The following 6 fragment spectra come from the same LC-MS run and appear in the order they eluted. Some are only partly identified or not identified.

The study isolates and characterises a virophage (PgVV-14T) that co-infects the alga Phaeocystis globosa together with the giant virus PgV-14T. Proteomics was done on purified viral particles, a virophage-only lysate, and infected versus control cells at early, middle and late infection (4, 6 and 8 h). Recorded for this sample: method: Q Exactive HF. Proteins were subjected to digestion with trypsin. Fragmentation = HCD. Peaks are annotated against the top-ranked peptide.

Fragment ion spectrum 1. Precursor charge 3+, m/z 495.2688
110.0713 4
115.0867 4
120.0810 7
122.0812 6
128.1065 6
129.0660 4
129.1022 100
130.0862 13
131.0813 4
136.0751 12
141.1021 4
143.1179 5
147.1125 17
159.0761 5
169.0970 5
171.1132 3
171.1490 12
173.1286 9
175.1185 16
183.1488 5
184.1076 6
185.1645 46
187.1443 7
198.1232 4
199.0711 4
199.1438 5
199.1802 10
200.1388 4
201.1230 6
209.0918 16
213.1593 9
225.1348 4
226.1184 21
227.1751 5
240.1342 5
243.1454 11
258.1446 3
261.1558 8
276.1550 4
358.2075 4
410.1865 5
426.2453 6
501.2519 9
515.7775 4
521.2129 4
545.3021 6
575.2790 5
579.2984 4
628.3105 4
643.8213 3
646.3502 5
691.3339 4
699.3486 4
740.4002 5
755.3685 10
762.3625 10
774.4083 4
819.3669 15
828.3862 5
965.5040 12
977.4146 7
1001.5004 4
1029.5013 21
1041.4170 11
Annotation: nothing assigned
Assignment: none found

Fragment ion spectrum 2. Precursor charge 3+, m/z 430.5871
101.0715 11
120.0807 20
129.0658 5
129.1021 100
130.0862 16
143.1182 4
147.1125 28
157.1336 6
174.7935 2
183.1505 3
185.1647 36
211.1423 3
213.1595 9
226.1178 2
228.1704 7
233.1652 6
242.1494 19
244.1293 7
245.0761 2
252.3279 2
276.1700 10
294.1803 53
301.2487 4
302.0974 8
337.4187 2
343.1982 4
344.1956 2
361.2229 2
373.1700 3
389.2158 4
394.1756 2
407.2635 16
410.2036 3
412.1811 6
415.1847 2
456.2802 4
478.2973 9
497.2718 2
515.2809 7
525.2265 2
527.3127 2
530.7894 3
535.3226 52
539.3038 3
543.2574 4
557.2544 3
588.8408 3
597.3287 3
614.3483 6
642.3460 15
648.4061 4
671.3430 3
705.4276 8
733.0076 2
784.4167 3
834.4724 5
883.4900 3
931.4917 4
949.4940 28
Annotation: nothing assigned
Assignment: none found

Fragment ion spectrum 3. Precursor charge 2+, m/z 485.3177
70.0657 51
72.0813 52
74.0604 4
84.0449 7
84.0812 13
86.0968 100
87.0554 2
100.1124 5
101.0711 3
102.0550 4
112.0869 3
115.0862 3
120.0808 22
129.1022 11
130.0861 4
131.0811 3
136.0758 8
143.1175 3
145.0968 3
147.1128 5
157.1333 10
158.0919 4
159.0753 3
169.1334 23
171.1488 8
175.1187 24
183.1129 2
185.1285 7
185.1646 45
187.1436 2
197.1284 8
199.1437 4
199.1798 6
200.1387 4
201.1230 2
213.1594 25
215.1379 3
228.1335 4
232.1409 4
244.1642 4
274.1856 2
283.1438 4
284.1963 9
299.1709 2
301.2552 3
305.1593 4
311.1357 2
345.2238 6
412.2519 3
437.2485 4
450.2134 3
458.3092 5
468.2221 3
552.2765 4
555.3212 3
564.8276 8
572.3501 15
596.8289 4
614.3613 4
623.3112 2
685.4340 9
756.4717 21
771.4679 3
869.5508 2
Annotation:
175.1187  y1
345.2238  y3
458.3092  y4
685.4340  y7
284.1963  b3
158.0919  y1-NH3
143.1175  a2
228.1335  int(GLG)
86.0968  imm. L/I
112.0869  imm. R-NH3
Assignment: IGLGLGLGLR isolated at M+1
Certainty: speculative
Close rivals: IGLLGGLGLR isolated at M+1 (speculative)
The peaks leave doubt about the order of one residue pair.

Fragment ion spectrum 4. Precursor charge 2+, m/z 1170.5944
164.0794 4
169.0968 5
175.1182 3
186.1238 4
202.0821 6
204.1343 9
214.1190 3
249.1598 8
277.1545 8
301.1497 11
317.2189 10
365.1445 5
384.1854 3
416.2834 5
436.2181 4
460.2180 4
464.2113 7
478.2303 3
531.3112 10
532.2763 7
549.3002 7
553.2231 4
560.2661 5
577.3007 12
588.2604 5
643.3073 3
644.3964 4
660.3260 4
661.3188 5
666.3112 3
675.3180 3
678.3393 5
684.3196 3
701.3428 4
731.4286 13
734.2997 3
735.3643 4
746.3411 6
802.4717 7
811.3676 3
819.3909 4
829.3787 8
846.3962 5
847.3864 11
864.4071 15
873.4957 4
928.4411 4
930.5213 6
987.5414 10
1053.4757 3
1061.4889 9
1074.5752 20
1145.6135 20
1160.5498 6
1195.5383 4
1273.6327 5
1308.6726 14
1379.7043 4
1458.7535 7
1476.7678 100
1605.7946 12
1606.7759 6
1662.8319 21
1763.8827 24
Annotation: nothing assigned
Assignment: unassigned

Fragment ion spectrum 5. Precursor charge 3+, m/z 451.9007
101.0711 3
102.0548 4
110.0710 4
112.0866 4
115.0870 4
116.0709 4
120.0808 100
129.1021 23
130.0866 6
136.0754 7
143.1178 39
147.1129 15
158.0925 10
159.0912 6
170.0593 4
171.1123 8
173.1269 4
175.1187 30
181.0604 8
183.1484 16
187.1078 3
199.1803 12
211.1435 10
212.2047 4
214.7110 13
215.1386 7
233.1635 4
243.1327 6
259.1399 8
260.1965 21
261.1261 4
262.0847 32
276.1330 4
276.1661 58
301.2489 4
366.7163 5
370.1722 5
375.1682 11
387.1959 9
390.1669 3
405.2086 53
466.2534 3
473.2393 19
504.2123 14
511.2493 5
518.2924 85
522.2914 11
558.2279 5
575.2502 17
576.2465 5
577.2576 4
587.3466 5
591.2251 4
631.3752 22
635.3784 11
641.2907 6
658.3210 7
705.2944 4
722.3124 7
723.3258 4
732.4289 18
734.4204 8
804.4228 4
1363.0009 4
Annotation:
175.1187  y1
276.1661  y2
405.2086  y3
518.2924  y4
631.3752  y5
262.0847  b2
375.1682  b3
504.2123  b4
575.2502  b5
722.3124  b6
158.0925  y1-NH3
259.1399  y2-NH3
387.1959  y3-H2O
511.2493  b5-CH4SO
558.2279  b5-NH3
658.3210  b6-CH4SO
705.2944  b6-NH3
215.1386  int(LE-CO)
243.1327  int(LE)
261.1261  int(M(+15.99)L)
390.1669  int(M(+15.99)LE)
102.0548  imm. E
112.0866  imm. R-NH3
120.0808  imm. F
Assignment: NM(+15.99)LEAFIIETR isolated at M+1
Certainty: firm
Molecular formula: C59H97N15O19S
Theoretical neutral mass: 1351.6806 Da
Matched intensity: 60%
Order taken from the database: N1-M2

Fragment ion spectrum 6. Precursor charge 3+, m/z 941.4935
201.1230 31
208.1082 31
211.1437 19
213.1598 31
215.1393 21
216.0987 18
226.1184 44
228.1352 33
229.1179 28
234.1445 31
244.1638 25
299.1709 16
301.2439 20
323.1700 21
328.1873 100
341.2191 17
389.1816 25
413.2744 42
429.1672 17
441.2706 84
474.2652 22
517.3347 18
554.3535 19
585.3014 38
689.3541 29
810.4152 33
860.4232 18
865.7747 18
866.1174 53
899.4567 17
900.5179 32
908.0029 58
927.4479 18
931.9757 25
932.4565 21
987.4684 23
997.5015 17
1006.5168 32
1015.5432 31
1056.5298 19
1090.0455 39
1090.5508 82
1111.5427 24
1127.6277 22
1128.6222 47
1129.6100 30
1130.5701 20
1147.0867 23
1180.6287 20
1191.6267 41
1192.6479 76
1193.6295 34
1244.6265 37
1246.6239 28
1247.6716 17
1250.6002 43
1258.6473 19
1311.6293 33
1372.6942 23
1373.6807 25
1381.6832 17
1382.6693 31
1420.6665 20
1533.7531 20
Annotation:
900.5179  y8
1015.5432  y9
1128.6222  y10
1372.6942  y12
865.7747  y23^3
226.1184  b3
323.1700  b4
810.4152  b8
997.5015  y18-NH3^2
1373.6807  y25-NH3^2
208.1082  b3-H2O
Assignment: GPAPPQYVPTQAQLDELDGGRLELQK isolated at M+2
Certainty: good
Molecular formula: C124H198N34O41
Theoretical neutral mass: 2819.4454 Da
Matched intensity: 16%
Order taken from the database: G1-A3, P5-V8, P9-L14, D15-E16, G19-K26